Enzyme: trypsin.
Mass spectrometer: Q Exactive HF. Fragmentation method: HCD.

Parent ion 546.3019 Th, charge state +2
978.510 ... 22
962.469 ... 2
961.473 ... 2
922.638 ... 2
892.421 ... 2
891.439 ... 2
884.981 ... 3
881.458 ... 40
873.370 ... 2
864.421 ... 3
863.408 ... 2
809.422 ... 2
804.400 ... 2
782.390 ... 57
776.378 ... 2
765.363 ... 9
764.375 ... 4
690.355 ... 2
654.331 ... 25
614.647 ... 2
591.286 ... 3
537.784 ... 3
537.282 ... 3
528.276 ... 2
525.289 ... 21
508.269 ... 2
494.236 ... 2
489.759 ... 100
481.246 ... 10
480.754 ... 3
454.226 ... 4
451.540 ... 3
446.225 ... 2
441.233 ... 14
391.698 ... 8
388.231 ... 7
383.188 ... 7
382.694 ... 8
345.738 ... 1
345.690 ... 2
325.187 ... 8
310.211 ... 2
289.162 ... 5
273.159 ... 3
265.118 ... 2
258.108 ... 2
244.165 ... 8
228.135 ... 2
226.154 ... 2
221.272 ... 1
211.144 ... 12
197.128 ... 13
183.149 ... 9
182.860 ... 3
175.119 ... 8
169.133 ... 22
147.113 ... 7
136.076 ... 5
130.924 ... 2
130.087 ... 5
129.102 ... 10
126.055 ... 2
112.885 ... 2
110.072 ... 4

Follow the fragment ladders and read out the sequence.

Precursor: m/z 546.3019; charge: 2+; neutral mass: 1090.589 Da.

Take water plus a proton (19.018) as the start and read the y series from the C-terminus:
y1 175.119: +156.101 = R
y2 289.162: +114.043 = N
y3 388.231: +99.069 = V
y4 525.289: +137.058 = H
y5 654.331: +129.042 = E
y6 782.390: +128.059 = Q
y7 881.458: +99.068 = V
y8 978.510: +97.052 = P
Step from the last y ion to MH+: 113.09 = L/I

Stepping through the b ions from the N-terminus, beginning from a proton (1.007):
b2 211.144: +210.137 = a gap (could be L/I + P, in either order)
b3 310.211: +99.067 = V

So the match is IPVQEHVNR, and its mass works out to 1090.588 Da. Telling L from I takes more than these masses.

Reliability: confident
Ion assignments: 489.759 = y8++, 782.390 = y6+, 881.458 = y7+, 654.331 = y5+, 978.510 = y8+, 169.133 = internal PV-CO, 525.289 = y4+, 441.233 = y7++, 197.128 = internal PV, 211.144 = b2+, 481.246 = y8-NH3++, 765.363 = y6-NH3+, 183.149 = a2+, 175.119 = y1+, 325.187 = internal PVQ, 382.694 = y6-H2O++, 391.698 = y6++, 383.188 = y6-NH3++, 388.231 = y3+, 289.162 = y2+, 764.375 = y6-H2O+, 110.072 = imm H, 454.226 = internal PVQE, 591.286 = internal PVQEH, 537.784 = parent-NH3++, 480.754 = y8-H2O++, 310.211 = b3+, 690.355 = internal PVQEHV, 258.108 = internal QE, 228.135 = internal VQ, 494.236 = internal VQEH